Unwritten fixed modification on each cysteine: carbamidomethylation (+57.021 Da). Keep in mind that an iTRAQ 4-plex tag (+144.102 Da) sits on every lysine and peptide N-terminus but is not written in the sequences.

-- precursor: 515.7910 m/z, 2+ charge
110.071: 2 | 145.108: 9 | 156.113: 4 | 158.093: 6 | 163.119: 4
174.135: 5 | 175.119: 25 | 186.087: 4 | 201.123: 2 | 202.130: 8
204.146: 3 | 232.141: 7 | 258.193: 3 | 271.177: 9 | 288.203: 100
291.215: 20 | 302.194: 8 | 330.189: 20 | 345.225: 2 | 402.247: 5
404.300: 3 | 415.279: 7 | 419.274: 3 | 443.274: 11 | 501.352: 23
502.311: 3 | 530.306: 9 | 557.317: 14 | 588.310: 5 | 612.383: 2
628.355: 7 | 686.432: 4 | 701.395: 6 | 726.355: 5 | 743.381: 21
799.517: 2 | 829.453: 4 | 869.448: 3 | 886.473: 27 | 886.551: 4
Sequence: GQLNADLR - almost certain
Modifications: only the fixed ones
Chemical formula: C40[13C]3H75N14[15N]O14
Theoretical neutral mass: 1029.5689 Da
Precursor error: -1.4 ppm
Intensity explained: 67%
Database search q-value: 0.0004
Precursor neutral mass: 1029.567 Da
Residues whose order the peaks leave open: none
Peaks accounted for:
175.12,y1
288.20,y2
588.31,y5
701.40,y6
829.45,y7
202.13,b1
330.19,b2
443.27,b3
557.32,b4
628.36,b5
743.38,b6
158.09,y1-NH3
271.18,y2-NH3
726.36,b6-NH3
174.14,a1
302.19,a2
415.28,a3
186.09,int. NA
145.11,whole tag

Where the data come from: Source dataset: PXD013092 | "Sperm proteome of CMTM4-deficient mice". The sample under study is from Mus musculus. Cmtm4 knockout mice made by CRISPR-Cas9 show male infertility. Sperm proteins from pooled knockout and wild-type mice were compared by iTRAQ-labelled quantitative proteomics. Experimental condition: material: sperm; itraq mix: Cmtm4 knockout and wild type. Proteins were digested with trypsin. The instrument was Q Exactive.